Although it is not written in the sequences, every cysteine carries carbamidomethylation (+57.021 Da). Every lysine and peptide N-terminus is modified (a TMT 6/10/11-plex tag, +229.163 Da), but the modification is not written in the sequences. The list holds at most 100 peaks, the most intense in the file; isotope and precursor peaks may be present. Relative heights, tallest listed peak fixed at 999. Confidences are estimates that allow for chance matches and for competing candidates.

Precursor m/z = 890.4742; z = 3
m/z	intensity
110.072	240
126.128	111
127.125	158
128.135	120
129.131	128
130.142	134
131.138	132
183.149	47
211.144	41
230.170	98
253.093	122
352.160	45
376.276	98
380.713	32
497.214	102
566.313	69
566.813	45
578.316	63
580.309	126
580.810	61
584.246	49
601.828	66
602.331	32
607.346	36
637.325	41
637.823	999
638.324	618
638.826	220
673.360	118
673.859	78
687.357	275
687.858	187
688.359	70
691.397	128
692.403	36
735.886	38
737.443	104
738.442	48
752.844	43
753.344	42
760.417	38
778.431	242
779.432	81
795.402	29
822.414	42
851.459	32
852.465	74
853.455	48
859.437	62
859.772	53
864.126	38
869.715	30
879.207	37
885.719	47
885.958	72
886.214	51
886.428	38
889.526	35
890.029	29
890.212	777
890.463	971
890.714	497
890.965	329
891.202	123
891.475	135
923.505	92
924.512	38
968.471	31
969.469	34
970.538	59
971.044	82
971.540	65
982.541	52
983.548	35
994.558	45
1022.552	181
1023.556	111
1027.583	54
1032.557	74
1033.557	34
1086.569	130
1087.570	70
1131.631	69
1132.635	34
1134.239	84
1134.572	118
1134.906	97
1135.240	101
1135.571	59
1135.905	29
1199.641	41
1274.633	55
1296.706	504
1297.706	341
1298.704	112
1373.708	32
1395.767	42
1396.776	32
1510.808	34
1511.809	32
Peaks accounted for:
- 110.072: imm H
- 126.128: tag reporter
- 127.125: tag reporter
- 128.135: tag reporter
- 129.131: tag reporter
- 130.142: tag reporter
- 131.138: tag reporter
- 183.149: internal-PI-CO
- 211.144: internal-PI
- 230.170: tag ion
- 253.093: internal-HD
- 352.160: internal-HDV
- 497.214: internal-PFHD
- 578.316: b3
- 580.309: b8++
- 580.810: b8++ iso1
- 637.823: b9++
- 638.324: b9++ iso1
- 638.826: b9++ iso2
- 687.357: b10++
- 687.858: b10++ iso1
- 688.359: b10++ iso2
- 691.397: b4
- 692.403: b4 iso1
- 735.886: b11++
- 737.443: y4
- 738.442: y4 iso1
- 760.417: b5-H2O
- 778.431: b5
- 779.432: b5 iso1
- 852.465: y5
- 923.505: y6
- 924.512: y6 iso1
- 994.558: a7
- 1022.552: b7
- 1023.556: b7 iso1
- 1086.569: y7
- 1087.570: y7 iso1
- 1199.641: y8
- 1274.633: b9
- 1296.706: y9
- 1297.706: y9 iso1
- 1298.704: y9 iso2
- 1373.708: b10
- 1395.767: y10
- 1396.776: y10 iso1
- 1510.808: y11
- 1511.809: y11 iso1
Ranking:
1. GQYISPFHDVPIYADKDVF: 99%
Chemical formula: C121[13C]8H187N25[15N]2O34 | Theoretical neutral mass: 2668.3943 Da | Explained intensity: 56% | Cleavages seen: 12 of 18 | Organism: Rattus norvegicus | Neutral mass: 2668.401 Da | Order taken from the database: G1-Y3, P6-F7, K16-F19

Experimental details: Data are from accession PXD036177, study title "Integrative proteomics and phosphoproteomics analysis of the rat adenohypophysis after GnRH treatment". The sample derives from Rattus norvegicus. The sample: material: adenohypophysis; multiplexed conditions: negative control and GnRH (gonadorelin) treated. Proteolytic enzyme: trypsin. Instrument: Q Exactive HF; fragmentation: HCD.